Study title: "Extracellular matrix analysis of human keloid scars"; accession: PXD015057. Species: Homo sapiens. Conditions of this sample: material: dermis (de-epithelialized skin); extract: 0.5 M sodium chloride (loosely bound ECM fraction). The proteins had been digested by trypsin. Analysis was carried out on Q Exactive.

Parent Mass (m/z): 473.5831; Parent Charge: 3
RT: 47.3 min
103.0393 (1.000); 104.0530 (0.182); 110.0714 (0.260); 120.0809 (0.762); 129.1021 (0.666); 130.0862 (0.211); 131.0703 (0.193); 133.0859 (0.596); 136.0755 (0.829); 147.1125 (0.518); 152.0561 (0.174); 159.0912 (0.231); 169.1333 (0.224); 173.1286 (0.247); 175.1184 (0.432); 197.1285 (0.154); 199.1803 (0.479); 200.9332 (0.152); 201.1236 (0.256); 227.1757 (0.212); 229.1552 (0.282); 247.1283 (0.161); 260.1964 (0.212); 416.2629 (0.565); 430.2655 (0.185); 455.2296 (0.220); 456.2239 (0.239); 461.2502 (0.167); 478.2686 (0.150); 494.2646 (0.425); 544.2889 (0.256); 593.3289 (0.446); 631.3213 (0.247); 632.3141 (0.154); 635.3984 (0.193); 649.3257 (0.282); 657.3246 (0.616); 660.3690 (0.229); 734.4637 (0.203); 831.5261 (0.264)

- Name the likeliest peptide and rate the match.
  KNFATSLYSM(+15.99)IK
Confidence in the match: very strong, 99%

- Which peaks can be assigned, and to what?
  104.0530 → imm. M
120.0809 → imm. F
129.1021 → y1-H2O
130.0862 → y1-NH3
136.0755 → imm. Y
147.1125 → y1
260.1964 → y2
430.2655 → y4-CH4SO
461.2502 → b4
494.2646 → y4
544.2889 → b5-H2O
593.3289 → y5-CH4SO
631.3213 → b6-H2O
649.3257 → b6
657.3246 → y5

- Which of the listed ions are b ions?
  b4 and b6.